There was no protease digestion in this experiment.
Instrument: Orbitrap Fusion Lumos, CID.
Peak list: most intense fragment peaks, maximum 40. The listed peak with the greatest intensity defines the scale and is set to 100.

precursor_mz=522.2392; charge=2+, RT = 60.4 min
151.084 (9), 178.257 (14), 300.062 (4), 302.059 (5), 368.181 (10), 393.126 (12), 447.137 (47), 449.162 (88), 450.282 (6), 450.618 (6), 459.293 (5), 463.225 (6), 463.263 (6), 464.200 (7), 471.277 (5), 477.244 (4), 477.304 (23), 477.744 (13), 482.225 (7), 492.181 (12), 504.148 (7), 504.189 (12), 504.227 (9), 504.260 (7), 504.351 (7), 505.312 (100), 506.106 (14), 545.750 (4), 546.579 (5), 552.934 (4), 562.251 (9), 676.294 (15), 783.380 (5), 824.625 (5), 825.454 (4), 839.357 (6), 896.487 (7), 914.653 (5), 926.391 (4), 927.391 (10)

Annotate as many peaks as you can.
- 676.294: b_6
- 368.181: y_3
- 562.251: b_5
- 482.225: y_4
- 839.357: b_7
- 926.391: b_8

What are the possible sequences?
#1 TAEM[+15.9949]LNYSV	95%

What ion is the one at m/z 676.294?
m/z: 676.294 | Ion: b_6 | Description: the first 6 residues (TAEMLN), charge 1+

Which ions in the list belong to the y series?
y3 and y4.

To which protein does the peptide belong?
Tripeptidyl-peptidase 2 (TPP2, P29144), residues 238 to 246.